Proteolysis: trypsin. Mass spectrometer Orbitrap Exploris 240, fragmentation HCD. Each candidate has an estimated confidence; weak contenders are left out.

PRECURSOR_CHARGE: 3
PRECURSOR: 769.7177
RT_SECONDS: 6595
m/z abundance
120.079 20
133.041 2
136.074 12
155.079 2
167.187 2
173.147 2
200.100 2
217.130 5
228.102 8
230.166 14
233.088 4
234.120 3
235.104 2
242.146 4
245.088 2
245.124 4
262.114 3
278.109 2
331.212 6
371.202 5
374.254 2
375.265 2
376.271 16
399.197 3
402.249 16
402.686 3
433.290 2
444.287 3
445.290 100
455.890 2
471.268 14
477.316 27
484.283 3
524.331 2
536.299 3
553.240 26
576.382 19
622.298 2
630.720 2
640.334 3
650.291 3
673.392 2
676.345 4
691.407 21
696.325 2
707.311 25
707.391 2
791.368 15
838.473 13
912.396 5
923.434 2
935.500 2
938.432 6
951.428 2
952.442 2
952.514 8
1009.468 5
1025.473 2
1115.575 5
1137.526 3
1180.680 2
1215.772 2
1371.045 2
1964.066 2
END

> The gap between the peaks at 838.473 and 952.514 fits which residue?
The residue mass of asparagine (N) is 114.043, which matches the gap of 114.041.

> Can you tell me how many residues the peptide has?
The peptide is 16 residues long.

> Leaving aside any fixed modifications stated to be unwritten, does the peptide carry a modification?
Yes, it has a TMT 6/10/11-plex tag on the N-terminus, trioxidation on C3 and a TMT 6/10/11-plex tag on K16.

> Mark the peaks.
376.271 = y1, 477.316 = y2, 576.382 = y3, 691.407 = y4, 838.473 = y5, 952.514 = y6, 1115.575 = y7, 331.212 = b1, 402.249 = b2, 553.240 = b3, 650.291 = b4, 707.311 = b5, 951.428 = b7, 673.392 = y4-H2O, 374.254 = a2, 622.298 = a4, 923.434 = a7, 155.079 = internal PG, 217.130 = internal PF-CO, 234.120 = internal NF-CO, 242.146 = internal LQ, 245.124 = internal PF, 262.114 = internal NF, 278.109 = internal YN, 399.197 = internal PGPF, 640.334 = internal PGPFLQ, 120.079 = Imm-F, 136.074 = Imm-Y, 230.166 = cleaved tag

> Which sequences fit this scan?
(tmt)-TAC(triox)PGPFLQYNFDVTK(tmt) (0.90)